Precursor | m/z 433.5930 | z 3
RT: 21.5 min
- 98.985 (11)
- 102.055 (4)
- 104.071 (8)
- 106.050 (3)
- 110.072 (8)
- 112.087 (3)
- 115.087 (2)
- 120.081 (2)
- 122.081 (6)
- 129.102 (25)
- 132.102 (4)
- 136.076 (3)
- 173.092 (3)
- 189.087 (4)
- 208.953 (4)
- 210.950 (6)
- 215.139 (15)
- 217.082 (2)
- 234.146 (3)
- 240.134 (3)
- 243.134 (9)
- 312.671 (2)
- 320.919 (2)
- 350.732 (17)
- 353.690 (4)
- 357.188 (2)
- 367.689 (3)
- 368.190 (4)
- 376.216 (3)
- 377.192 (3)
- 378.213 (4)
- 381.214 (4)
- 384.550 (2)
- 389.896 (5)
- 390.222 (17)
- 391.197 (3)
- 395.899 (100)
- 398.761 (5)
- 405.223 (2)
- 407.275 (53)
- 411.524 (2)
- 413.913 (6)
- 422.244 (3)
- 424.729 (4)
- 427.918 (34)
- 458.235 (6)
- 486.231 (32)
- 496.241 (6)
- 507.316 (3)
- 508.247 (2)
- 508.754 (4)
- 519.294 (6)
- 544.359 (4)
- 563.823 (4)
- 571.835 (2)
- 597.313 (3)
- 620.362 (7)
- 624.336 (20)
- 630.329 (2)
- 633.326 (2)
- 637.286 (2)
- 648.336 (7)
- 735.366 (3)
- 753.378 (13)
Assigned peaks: 132.10 y1 +L, 544.36 y4 +KQR, 350.73 y5 2+ +R, 407.28 y6 2+ +L, 507.32 y8 2+ +AE, 571.84 y9 2+ +E, 357.19 b3 +REA, 486.23 b4 +E, 378.21 b6 2+ +LR, 398.76 y6-NH3 2+, 458.24 a4, 427.92 precursor-NH3 3+, 102.06 imm(E), 112.09 imm(R-NH3)
What it could be:
1. REAELRKQRL, 0.95
Elemental formula: C54H99N21O16; Mass error: -0.5 ppm; Bonds covered: 7 of 9; Species: Homo sapiens; Neutral mass: 1297.757 Da

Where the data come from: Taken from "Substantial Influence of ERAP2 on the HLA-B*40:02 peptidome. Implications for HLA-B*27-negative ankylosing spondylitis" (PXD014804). The sample was obtained from Homo sapiens. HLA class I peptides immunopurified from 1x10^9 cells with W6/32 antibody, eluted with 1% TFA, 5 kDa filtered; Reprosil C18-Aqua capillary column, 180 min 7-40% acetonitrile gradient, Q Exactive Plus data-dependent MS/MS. Sample conditions: strain: HMy2.C1R transfected with HLA-B*40:02; material: B lymphoblastoid cells; extract: HLA class I-bound peptides (W6/32 immunoaffinity, acid elution). Take into account that no protease digestion was applied to these peptides. Fragmentation technique: HCD.